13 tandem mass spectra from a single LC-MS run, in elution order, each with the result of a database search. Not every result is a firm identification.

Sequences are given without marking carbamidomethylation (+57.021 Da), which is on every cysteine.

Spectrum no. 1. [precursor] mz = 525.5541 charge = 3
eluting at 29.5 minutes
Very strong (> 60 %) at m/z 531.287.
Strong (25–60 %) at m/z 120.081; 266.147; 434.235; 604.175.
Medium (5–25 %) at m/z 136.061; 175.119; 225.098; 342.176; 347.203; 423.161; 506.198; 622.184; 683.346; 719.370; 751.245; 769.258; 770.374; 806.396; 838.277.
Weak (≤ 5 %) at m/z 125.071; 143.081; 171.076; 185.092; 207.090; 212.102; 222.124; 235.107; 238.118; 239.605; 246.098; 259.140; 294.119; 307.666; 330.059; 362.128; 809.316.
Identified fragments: 120.081: imm F; 175.119: y1; 185.092: internal PS; 207.090: b2-H2O; 225.098: b2; 235.107: internal FS; 259.140: y2-NH3; 266.147: y5²⁺; 294.119: b3-H3PO4; 307.666: y6-H2O²⁺; 347.203: y3; 423.161: b4-H3PO4; 434.235: y4; 531.287: y5; 604.175: b5-H2O; 622.184: b5; 719.370: y7; 751.245: b6-H2O; 769.258: b6; 806.396: y8; 838.277: b7-H2O
Putative peptide: HSS(ph)ETFSSTPSATR - 90%; alternatively HS(ph)SETFSSTPSATR - 10%
PTMs: phosphorylation on S3
Elemental formula: C61H96N19O28P
Bonds covered: 8 of 13
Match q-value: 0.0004
Species: Homo sapiens
Residues whose order the peaks leave open: H1-S2, S3-T5, S8-T9, A12-T13

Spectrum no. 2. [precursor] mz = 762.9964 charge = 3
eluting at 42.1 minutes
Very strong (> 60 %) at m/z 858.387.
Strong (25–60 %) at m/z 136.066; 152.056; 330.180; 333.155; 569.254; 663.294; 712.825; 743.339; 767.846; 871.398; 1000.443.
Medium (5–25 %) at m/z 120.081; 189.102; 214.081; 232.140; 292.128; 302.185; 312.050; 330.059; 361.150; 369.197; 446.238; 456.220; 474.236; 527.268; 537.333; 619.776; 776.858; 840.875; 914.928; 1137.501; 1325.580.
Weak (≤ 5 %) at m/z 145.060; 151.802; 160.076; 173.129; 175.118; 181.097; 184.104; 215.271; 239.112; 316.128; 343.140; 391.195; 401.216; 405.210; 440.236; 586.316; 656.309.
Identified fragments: 120.081: imm F; 145.060: b2; 175.118: y1; 214.081: b3-H3PO4; 232.140: y2; 239.112: internal TH; 292.128: internal YQ; 361.150: b4-H3PO4; 369.197: y3; 391.195: internal YQV; 405.210: internal IYQ; 440.236: y4; 474.236: b5-H3PO4; 527.268: y5; 569.254: y10²⁺; 619.776: y11²⁺; 656.309: y6; 663.294: y12²⁺; 712.825: y13²⁺; 743.339: y7; 767.846: y14-H2O²⁺; 776.858: y14²⁺; 858.387: y15²⁺; 871.398: y8; 914.928: y16²⁺; 1000.443: y9; 1137.501: y10; 1325.580: y12
Putative peptide: SGS(ph)FIYQVSTHEQSESAHGR - 50%; alternatively SGS(ph)FLYQVSTHEQSESAHGR - 50%

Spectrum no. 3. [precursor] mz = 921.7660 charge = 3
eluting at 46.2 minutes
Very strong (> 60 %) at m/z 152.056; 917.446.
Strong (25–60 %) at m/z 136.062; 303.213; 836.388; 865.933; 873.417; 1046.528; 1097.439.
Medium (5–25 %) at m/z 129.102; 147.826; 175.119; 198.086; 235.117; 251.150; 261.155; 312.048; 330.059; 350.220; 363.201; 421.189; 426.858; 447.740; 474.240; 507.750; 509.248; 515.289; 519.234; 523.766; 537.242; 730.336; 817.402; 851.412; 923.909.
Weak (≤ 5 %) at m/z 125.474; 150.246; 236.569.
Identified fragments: 129.102: y1-H2O; 261.155: y3; 363.201: internal PPPA; 421.189: y4; 507.750: b11²⁺; 509.248: a6; 519.234: b6-H2O; 523.766: y11²⁺; 537.242: b6; 836.388: y9; 917.446: b10; 923.909: y19²⁺; 1046.528: y11
Putative peptide: GGPTSHPSPVPPPASS(ph)PSPLSGSALCGGK - 45%; alternatively GGPTSHPSPVPPPASSPS(ph)PLSGSALCGGK - 35%; alternatively GGPTSHPSPVPPPAS(ph)SPSPLSGSALCGGK - 10%
Species: Homo sapiens

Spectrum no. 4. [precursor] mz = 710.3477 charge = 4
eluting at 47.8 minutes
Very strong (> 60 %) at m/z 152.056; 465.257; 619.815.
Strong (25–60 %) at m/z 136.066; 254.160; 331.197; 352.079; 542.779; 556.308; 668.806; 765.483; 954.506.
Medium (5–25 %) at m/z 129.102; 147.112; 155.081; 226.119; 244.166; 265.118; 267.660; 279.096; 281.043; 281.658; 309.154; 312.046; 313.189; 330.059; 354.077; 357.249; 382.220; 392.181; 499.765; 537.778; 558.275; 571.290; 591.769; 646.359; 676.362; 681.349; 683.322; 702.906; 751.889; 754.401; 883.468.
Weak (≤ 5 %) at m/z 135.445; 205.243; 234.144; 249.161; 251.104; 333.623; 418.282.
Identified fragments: 129.102: y1-H2O; 147.112: y1; 155.081: internal PG; 226.119: internal PQ; 234.144: y2; 251.104: internal DY-CO; 254.160: b2; 279.096: internal DY; 281.658: b5-H3PO4²⁺; 309.154: internal PGPG; 313.189: y3-H2O; 331.197: y3; 382.220: b3; 392.181: internal IDY; 465.257: b4-H3PO4; 499.765: b8²⁺; 542.779: y11-H3PO4²⁺; 556.308: y5; 571.290: y12-H3PO4²⁺; 591.769: y11²⁺; 619.815: y13-H3PO4²⁺; 646.359: b11-H3PO4²⁺; 668.806: y13²⁺; 676.362: y14-H3PO4²⁺; 702.906: b12-H3PO4²⁺; 751.889: b12²⁺
Putative peptide: RPQT(ph)PPKIDYLLPGPGPAHS(ph)PQPSK - 99%
PTMs: phosphorylation on T4 and phosphorylation on S20
Elemental formula: C122H194N34O40P2
Bonds covered: 9 of 24
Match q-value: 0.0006
Species: Homo sapiens
Residues whose order the peaks leave open: R1-P2, T4-I8, D9-L12, P13-G14, P15-S20, P21-Q22

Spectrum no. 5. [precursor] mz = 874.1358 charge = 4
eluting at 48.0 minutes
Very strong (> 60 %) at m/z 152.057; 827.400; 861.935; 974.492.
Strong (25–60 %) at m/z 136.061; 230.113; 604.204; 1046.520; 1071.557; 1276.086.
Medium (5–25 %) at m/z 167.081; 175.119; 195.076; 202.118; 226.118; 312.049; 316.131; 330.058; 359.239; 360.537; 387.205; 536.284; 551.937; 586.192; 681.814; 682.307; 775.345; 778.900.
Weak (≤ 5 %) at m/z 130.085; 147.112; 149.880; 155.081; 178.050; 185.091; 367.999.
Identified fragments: 155.081: internal PG; 167.081: internal PS-H2O; 175.119: y1; 185.091: internal PS; 202.118: a2; 226.118: internal QP; 230.113: b2; 316.131: internal PSM; 359.239: y3; 536.284: y9²⁺; 604.204: internal PGSCSD; 778.900: y13²⁺; 861.935: y15-H3PO4²⁺; 1071.557: y9; 1276.086: y23-H3PO4²⁺
Putative peptide: TQPSMVSNPGSCSDPQPS(ph)PEMKPHSYLDAIR - 90%
PTMs: phosphorylation on S18
Elemental formula: C143H226N41O53PS3
Bonds covered: 5 of 30
Species: Homo sapiens
Residues whose order the peaks leave open: T1-Q2, P3-S18, P19-K22, P23-D28, A29-I30

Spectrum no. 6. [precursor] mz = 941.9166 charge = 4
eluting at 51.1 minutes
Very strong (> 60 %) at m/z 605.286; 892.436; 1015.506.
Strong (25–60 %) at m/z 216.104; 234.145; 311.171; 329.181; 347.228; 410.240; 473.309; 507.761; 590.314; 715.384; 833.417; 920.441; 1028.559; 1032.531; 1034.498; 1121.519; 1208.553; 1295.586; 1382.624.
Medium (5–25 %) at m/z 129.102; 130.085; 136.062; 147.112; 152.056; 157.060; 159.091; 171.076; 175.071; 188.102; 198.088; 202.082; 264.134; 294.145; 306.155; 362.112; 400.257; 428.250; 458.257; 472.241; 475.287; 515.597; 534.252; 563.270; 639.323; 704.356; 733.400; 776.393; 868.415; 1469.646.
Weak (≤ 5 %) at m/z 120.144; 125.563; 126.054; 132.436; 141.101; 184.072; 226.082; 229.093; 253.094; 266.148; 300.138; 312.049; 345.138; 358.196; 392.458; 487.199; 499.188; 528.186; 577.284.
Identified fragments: 129.102: y1-H2O; 130.085: y1-NH3; 147.112: y1; 157.060: internal SS-H2O; 159.091: imm W; 175.071: internal SS; 184.072: internal SN-H2O; 188.102: a2; 198.088: b2-H2O; 202.082: internal SN; 229.093: internal NN; 234.145: y2; 266.148: internal APP; 300.138: internal PMA; 306.155: internal PAH; 311.171: b3-H2O; 329.181: b3; 347.228: y3; 358.196: b7-H2O²⁺; 362.112: internal PPS(ph); 400.257: a4; 410.240: b4-H2O; 428.250: b4; 458.257: y4-NH3; 472.241: b9-H2O²⁺; 475.287: y4; 507.761: b10-H2O²⁺; 534.252: internal PAHPM; 590.314: y5; 605.286: internal PAHPMA; 715.384: b7-H2O; 733.400: b7; 776.393: y6; 833.417: y7; 920.441: y8; 1015.506: b10-NH3; 1032.531: b10; 1034.498: y9; 1121.519: y10; 1208.553: y11; 1295.586: y12; 1382.624: y13; 1469.646: y14
Putative peptide: QSLVPAHPMAPPS(ph)PSTTSSNNNSSSSSNSGWDQLSK - 60%; alternatively QSLVPAHPMAPPSPS(ph)TTSSNNNSSSSSNSGWDQLSK - 10%; alternatively QSLVPAHPMAPPSPSTTS(ph)SNNNSSSSSNSGWDQLSK - 10%; alternatively QSLVPAHPMAPPSPSTTSS(ph)NNNSSSSSNSGWDQLSK - 10%
Species: Homo sapiens

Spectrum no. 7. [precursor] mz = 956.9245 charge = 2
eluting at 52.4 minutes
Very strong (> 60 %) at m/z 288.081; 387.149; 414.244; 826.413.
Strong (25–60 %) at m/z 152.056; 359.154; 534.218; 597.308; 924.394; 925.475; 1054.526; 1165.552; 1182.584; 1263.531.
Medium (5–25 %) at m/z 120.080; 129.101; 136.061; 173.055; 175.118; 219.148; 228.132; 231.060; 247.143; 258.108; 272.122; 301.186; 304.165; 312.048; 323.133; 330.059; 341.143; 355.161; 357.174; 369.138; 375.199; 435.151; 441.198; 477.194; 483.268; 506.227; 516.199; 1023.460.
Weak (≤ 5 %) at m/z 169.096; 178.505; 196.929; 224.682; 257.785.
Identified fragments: 120.080: imm F; 169.096: internal PA; 173.055: internal DG; 175.118: y1; 219.148: internal VF-CO; 228.132: internal VQ; 231.060: b2; 247.143: internal VF; 258.108: internal QE; 272.122: internal DGV; 288.081: b3; 304.165: internal GVF; 357.174: internal VQE; 359.154: a4; 369.138: b4-H2O; 375.199: internal FVQ; 387.149: b4; 414.244: y4; 483.268: y5-H3PO4; 534.218: b5; 597.308: y6-H3PO4; 826.413: y8-H3PO4; 924.394: y8; 925.475: y9-H3PO4; 1023.460: y9; 1054.526: y10-H3PO4; 1182.584: y11-H3PO4; 1263.531: y11-NH3
Putative peptide: DDGVFVQEVTQNS(ph)PAAR - 99%
PTMs: phosphorylation on S13
Elemental formula: C77H122N23O32P
Bonds covered: 8 of 16
Species: Homo sapiens
Residues whose order the peaks leave open: V6-E8, T10-S13, P14-A16

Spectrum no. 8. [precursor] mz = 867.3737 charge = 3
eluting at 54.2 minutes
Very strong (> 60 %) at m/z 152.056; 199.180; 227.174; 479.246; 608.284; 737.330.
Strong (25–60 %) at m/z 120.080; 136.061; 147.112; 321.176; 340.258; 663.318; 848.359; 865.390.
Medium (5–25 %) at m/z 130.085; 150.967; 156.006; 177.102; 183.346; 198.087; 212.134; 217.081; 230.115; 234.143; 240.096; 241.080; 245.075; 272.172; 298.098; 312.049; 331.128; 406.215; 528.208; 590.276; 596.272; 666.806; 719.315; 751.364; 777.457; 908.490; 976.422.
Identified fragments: 130.085: y1-NH3; 147.112: y1; 199.180: a2; 217.081: internal DE-CO; 227.174: b2; 234.143: y2; 245.075: internal DE; 321.176: y3; 340.258: b3; 479.246: y5; 590.276: y6-H2O; 608.284: y6; 719.315: y7-H2O; 737.330: y7; 777.457: b8-H3PO4; 848.359: y8-NH3; 865.390: y8; 908.490: b9-H3PO4; 976.422: y9-NH3
Putative peptide: ILLVDS(ph)PGMGNADDEQQEEGTSSK - 90%
PTMs: phosphorylation on S6
Elemental formula: C102H167N28O47PS
Bonds covered: 9 of 23
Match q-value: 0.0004
Species: Homo sapiens
Residues whose order the peaks leave open: V4-Q16, G20-T21

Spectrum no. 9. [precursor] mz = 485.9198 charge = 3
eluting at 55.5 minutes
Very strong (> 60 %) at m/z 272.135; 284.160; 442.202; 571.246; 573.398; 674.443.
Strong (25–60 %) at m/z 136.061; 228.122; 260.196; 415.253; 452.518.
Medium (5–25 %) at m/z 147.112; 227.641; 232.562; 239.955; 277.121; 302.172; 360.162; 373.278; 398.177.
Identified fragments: 147.112: y1; 260.196: y2; 272.135: b2; 284.160: internal ITS-H2O; 302.172: internal ITS; 373.278: y3; 415.253: internal ITSI; 442.202: b4-H3PO4; 571.246: b5-H3PO4; 573.398: y5; 674.443: y6
Putative peptide: RDS(ph)TEITSILLK - 50%; alternatively RDST(ph)EITSILLK - 45%
Species: Homo sapiens

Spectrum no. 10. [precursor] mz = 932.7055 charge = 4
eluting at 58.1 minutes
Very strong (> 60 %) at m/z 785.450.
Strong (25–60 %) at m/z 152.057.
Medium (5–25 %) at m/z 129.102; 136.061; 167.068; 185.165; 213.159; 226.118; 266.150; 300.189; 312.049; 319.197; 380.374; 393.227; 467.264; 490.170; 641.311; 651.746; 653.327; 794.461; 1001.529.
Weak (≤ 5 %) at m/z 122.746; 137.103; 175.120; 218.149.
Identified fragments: 129.102: y1-H2O; 185.165: a2; 213.159: b2; 218.149: y2; 226.118: internal PQ; 266.150: internal PPA; 300.189: b3; 319.197: y3; 393.227: y7²⁺; 490.170: internal PS(ph)PQ; 641.311: internal PVSELD; 785.450: y7; 1001.529: y9
Putative peptide: LVSPPASAAASSPSSSPS(ph)PQPVSELDLSSEPQQLTAK - 10%; alternatively LVSPPASAAASS(ph)PSSSPSPQPVSELDLSSEPQQLTAK - 10%; alternatively LVSPPASAAASSPSSS(ph)PSPQPVSELDLSSEPQQLTAK - 10%; alternatively LVSPPASAAASSPSSSPSPQPVSELDLS(ph)SEPQQLTAK - 5%

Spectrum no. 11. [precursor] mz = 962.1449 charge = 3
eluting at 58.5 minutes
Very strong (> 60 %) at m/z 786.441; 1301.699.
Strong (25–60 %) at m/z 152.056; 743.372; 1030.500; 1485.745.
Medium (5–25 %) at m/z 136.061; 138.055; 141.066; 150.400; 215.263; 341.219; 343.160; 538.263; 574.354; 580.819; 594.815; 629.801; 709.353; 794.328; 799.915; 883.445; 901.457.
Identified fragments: 343.160: internal PSSA; 574.354: y6; 594.815: b11-H3PO4²⁺; 743.372: y15²⁺; 786.441: y8; 799.915: y16²⁺; 883.445: y9-H2O; 901.457: y9; 1030.500: y10; 1301.699: b12-H3PO4; 1485.745: y15
Putative peptide: KKYDLESAS(ph)AILPSSAIEDPDLGSLGK - 30%; alternatively KKYDLES(ph)ASAILPSSAIEDPDLGSLGK - 30%

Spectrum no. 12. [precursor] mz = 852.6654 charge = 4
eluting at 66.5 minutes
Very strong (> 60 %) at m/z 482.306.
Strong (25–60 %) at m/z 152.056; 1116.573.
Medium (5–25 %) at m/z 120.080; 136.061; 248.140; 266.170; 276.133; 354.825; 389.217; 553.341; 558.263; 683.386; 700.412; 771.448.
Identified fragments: 120.080: imm F; 276.133: internal AFG; 482.306: y4; 553.341: y5; 683.386: y6-NH3; 700.412: y6; 771.448: y7; 1116.573: y12
Putative peptide: GPS(ph)PRPPATAYDAPASAFGSSLLGSGGSAFAPPLR - 40%; alternatively GPSPRPPAT(ph)AYDAPASAFGSSLLGSGGSAFAPPLR - 5%

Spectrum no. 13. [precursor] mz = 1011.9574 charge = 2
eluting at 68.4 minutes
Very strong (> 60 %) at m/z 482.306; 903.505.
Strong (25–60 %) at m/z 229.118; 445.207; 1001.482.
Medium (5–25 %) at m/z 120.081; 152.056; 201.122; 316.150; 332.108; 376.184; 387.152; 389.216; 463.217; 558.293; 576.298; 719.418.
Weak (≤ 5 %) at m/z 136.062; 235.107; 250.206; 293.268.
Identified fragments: 120.081: imm F; 201.122: a2; 229.118: b2; 235.107: internal FS; 316.150: internal SLD; 332.108: internal DSE; 376.184: b3; 445.207: b4-H2O; 463.217: b4; 482.306: y4; 558.293: b5-H2O; 576.298: b5; 719.418: y7-H3PO4; 903.505: y9-H3PO4; 1001.482: y9
Putative peptide: DLFSLDSEDPSPAS(ph)PPLR - 85%
PTMs: phosphorylation on S14
Elemental formula: C85H132N21O34P
Bonds covered: 6 of 17
Species: Homo sapiens
Residues whose order the peaks leave open: D1-L2, D6-D9, P10-S14, P15-R18

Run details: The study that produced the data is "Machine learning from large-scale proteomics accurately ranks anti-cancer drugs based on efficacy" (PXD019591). This sample is of Homo sapiens origin. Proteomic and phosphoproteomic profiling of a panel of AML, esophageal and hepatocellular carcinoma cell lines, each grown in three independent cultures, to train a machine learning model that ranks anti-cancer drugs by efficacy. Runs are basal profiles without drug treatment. The sample: material: cancer cell line. Peptides were produced with trypsin as the protease. Spectra were acquired on Q Exactive Plus.